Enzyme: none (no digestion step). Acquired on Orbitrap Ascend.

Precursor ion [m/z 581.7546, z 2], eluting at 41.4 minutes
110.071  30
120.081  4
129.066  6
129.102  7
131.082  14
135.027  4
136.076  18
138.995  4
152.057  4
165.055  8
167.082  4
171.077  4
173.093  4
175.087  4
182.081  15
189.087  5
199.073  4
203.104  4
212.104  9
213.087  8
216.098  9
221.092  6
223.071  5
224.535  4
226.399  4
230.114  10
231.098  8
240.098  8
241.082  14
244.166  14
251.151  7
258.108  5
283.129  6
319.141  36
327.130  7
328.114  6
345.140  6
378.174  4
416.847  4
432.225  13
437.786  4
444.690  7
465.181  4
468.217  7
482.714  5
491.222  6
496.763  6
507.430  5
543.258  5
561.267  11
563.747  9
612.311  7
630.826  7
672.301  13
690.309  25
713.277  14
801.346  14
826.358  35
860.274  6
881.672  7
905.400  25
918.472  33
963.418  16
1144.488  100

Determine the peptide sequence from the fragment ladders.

Taking the precursor at m/z 581.7546 with its charge of 2+, we get a neutral mass of 1161.495 Da.

The y series is read from the C-terminus and starts from water plus a proton (19.018):
y1 182.081: +163.063 = Y
y2 319.141: +137.060 = H
y3 432.225: +113.084 = L/I
y4 561.267: +129.042 = E
y5 690.309: +129.042 = E
y7 905.400: +215.091 = a gap that could be N + T, or Q + S
How far from the last y ion to MH+? 257.10 = a gap that could be A + W, or E + Q

b ions, from the N-terminus, starting at a proton (1.007):
b2 258.108: +257.101 = a gap that could be A + W, or E + Q
b3 345.140: +87.032 = S

Joining the ladders at b 345.140 and y 690.309: 128.06 = Q

What the steps support is (257.101 Da)SQEELHY; they leave the rest open. Each L may be isoleucine.

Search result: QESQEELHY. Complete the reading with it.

QE weighs 257.101, for the gap of 257.101.
The whole peptide comes to 1161.494 Da, against 1161.495 measured.

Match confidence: confident, 99%
Labelled peaks:
- 182.081: y1
- 319.141: y2
- 432.225: y3
- 561.267: y4
- 690.309: y5
- 905.400: y7
- 258.108: b2
- 345.140: b3
- 491.222: b8^2
- 543.258: y4-H2O
- 672.301: y5-H2O
- 801.346: y6-NH3
- 444.690: y7-NH3^2
- 240.098: b2-H2O
- 241.082: b2-NH3
- 327.130: b3-H2O
- 328.114: b3-NH3
- 713.277: b6-H2O
- 826.358: b7-H2O
- 963.418: b8-H2O
- 230.114: a2
- 216.098: internal-SQ
- 251.151: internal-LH
- 110.071: Imm-H
- 136.076: Imm-Y